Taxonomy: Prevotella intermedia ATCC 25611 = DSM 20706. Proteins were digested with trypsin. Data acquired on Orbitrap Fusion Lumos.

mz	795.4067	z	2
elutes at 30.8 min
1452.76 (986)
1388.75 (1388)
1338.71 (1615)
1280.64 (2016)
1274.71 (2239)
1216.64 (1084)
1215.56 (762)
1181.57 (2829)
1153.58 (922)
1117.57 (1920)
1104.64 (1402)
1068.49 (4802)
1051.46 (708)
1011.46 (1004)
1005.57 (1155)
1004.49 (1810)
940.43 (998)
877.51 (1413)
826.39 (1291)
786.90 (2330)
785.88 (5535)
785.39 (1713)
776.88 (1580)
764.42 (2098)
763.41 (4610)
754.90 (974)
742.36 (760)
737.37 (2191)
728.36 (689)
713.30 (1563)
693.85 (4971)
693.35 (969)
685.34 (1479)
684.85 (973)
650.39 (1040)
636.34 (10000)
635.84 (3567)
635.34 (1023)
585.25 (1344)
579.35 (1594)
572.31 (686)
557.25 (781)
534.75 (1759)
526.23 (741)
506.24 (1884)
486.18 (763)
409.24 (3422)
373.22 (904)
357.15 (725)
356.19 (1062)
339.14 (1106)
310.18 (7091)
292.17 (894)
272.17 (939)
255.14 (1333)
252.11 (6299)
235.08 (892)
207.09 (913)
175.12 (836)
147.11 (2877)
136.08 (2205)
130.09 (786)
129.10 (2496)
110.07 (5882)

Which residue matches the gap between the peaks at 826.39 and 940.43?
That is a gap of 114.04, so it matches asparagine (N) (residue mass 114.04).

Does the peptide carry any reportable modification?
Yes. Reportable: oxidation on M4.

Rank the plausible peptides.
HNSM(+15.99)VQLNAGIVYK (0.99)

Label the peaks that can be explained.
| m/z | ion |
|---|---|
| 110.07 | immonium H |
| 129.10 | y1-H2O |
| 130.09 | y1-NH3 |
| 136.08 | immonium Y |
| 147.11 | y1 |
| 235.08 | b2-NH3 |
| 252.11 | b2 |
| 292.17 | y2-H2O |
| 310.18 | y2 |
| 339.14 | b3 |
| 356.19 | int QLN |
| 409.24 | y3 |
| 486.18 | b4 |
| 506.24 | b9 2+ |
| 526.23 | b10-NH3 2+ |
| 534.75 | b10 2+ |
| 557.25 | a5 |
| 579.35 | y5 |
| 585.25 | b5 |
| 650.39 | y6 |
| 713.30 | b6 |
| 763.41 | parent-CH4SO 2+ |
| 764.42 | y7 |
| 786.90 | parent-NH3 2+ |
| 826.39 | b7 |
| 877.51 | y8 |
| 940.43 | b8 |
| 1004.49 | b10-CH4SO |
| 1005.57 | y9 |
| 1011.46 | b9 |
| 1051.46 | b10-NH3 |
| 1068.49 | b10 |
| 1104.64 | y10 |
| 1117.57 | b11-CH4SO |
| 1153.58 | a11 |
| 1181.57 | b11 |
| 1216.64 | b12-CH4SO |
| 1274.71 | y12-CH4SO |
| 1280.64 | b12 |
| 1338.71 | y12 |
| 1388.75 | y13-CH4SO |
| 1452.76 | y13 |

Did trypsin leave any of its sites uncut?
No missed sites.

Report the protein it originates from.
Major outer membrane protein OmpA (PI172_1321, A0AAD1F7C5), residues 229 to 242 (other genes whose proteins hold it: 11).